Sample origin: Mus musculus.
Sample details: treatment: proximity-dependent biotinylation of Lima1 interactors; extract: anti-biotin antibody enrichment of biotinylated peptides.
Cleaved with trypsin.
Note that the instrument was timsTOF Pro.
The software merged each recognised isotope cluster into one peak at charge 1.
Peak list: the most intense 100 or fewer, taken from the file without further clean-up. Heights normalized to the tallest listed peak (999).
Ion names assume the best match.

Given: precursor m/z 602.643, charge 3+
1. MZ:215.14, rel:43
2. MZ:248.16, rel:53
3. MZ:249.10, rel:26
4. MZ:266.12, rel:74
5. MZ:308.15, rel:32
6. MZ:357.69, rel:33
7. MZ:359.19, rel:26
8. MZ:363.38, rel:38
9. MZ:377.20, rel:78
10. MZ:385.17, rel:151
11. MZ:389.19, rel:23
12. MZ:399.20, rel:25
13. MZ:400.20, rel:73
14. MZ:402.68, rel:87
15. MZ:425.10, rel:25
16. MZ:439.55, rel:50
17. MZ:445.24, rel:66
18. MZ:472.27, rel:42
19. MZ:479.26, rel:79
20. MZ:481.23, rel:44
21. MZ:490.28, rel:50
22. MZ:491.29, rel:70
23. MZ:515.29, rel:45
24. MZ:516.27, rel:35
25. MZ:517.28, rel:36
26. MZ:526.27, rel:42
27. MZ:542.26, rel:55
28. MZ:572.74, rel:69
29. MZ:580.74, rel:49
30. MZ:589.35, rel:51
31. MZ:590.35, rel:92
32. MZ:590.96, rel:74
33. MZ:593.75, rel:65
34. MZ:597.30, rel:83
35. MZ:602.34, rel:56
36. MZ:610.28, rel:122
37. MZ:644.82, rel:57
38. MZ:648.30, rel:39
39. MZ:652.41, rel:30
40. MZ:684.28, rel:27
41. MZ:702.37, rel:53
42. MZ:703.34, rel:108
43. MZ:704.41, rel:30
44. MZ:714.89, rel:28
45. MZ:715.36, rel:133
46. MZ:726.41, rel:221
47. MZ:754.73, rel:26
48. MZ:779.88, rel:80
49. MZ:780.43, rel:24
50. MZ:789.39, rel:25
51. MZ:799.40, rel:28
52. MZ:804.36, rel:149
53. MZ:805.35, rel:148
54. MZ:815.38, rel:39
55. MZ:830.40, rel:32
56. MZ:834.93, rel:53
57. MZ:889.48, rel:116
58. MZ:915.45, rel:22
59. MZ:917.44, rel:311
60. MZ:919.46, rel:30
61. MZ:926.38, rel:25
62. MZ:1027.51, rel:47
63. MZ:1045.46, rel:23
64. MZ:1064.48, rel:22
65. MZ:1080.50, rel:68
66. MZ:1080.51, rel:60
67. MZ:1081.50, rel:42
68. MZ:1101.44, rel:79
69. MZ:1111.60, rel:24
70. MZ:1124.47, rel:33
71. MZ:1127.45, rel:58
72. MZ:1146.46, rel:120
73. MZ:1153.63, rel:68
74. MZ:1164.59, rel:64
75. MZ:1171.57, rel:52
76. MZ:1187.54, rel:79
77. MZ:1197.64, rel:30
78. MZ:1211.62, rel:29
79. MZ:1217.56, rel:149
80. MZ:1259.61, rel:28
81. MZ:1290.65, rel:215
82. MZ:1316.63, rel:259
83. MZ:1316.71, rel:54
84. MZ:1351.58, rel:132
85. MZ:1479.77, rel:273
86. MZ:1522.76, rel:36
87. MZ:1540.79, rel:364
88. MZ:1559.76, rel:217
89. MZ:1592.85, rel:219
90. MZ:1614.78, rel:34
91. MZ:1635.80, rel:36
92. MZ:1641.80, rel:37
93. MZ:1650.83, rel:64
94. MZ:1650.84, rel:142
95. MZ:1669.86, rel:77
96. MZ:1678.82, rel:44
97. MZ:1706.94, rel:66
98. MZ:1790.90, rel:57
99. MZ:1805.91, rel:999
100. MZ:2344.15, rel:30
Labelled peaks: 248.16 is y2 +TK, 377.20 is y3 +E, 490.28 is y4 +L, 589.35 is y5 +V, 726.41 is y6 +H, 889.48 is y7 +Y, 445.24 is y7^2, 1290.65 is y10 +C(+57.02)QL, 702.37 is y11^2 +I, 1540.79 is y12 +H, 834.93 is y13^2 +Q, 266.12 is b2 +HQ, 516.27 is b4 +HI, 804.36 is b6 +C(+57.02)Q, 402.68 is b6^2, 917.44 is b7 +L, 1080.51 is b8 +Y, 1217.56 is b9 +H, 1316.63 is b10 +V, 715.36 is b11^2 +L, 779.88 is b12^2 +E, 830.40 is b13^2 +T, 359.19 is y3-H2O, 472.27 is y4-H2O, 1522.76 is y12-H2O, 1650.84 is y13-H2O, 249.10 is b2-NH3, 385.17 is b3-H2O, 1641.80 is b13-H2O, 1805.91 is prec, 479.26 is internal-HVLE, 805.35 is b6 13C, 1081.50 is b8 13C
Candidates:
  HQHIC(+57.02)QLYHVLETK [0.99]
Modified residues: carbamidomethylation on C5 | Elemental formula: C80H124N24O22S | Monoisotopic mass: 1804.9043 Da | Share of listed intensity explained: 53% | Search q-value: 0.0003 | Protein match: Maternal embryonic leucine zipper kinase (Melk, Q61846) | Location: 66-79 | Taxon: Mus musculus | Precursor neutral mass: 1804.907 Da